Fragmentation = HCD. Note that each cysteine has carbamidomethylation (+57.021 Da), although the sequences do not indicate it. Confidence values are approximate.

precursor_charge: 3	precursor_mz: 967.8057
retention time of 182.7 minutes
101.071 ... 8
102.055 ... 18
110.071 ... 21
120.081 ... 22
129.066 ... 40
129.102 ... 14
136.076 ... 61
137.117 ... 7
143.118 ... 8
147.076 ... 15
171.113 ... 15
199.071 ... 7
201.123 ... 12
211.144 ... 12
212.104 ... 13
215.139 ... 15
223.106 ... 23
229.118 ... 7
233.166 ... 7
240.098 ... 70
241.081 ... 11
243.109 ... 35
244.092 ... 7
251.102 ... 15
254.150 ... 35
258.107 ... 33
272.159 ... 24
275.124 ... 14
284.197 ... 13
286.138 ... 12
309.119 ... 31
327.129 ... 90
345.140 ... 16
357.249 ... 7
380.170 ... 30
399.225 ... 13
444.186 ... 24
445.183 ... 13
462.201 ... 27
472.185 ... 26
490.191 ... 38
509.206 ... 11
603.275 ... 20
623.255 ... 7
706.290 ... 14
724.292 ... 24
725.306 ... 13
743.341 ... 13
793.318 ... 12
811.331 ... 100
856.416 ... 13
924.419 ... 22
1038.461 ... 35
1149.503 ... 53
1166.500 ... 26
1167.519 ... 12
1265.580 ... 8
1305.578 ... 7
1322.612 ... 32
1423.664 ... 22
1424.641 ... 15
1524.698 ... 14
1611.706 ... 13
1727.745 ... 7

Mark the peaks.
* 811.331 = y7
* 327.129 = b3-H2O
* 240.098 = b2-H2O
* 136.076 = Imm-Y
* 1149.503 = y10-NH3
* 490.191 = b4-H2O
* 254.150 = int(LGT-H2O)
* 243.109 = y2
* 1038.461 = y9
* 258.107 = b2
* 1322.612 = y12
* 380.170 = y3
* 1166.500 = y10
* 272.159 = int(LGT)
* 724.292 = y6
* 223.106 = int(SY-CO)
* 1423.664 = y13
* 924.419 = y8
* 110.071 = Imm-H
* 603.275 = b5-H2O
* 102.055 = a1
* 345.140 = b3
* 215.139 = int(TL)
* 251.102 = int(SY)
* 171.113 = int(LG)
* 706.290 = y6-H2O
* 275.124 = int(HH)
* 1524.698 = y14
* 399.225 = int(LGLD)
* 284.197 = int(LLG)
* 1611.706 = y15
* 286.138 = int(GLD)
* 793.318 = y7-H2O
* 201.123 = int(IS)
* 509.206 = y4
* 241.081 = b2-NH3
* 101.071 = Imm-Q
* 143.118 = int(LG-CO)
* 1265.580 = y11
* 623.255 = y5
* 1305.578 = y12-NH3
* 244.092 = int(NE)
* 229.118 = int(LD)

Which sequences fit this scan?
EQSYLGTLLGLDSTTGVQNISTNEHHS
How sure: 99%

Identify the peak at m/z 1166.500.
The peak at m/z 1166.500 is y10: the last 10 residues (QNISTNEHHS), charge 1+.

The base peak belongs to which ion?
The signal at m/z 811.331 is annotated y7: the last 7 residues (STNEHHS), charge 1+.

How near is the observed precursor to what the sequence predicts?
Theoretical m/z = 967.8002, thus error = +5.7 ppm.

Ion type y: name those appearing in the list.
y2, y3, y4, y5, y6, y7, y8, y9, y10, y11, y12, y13, y14 and y15.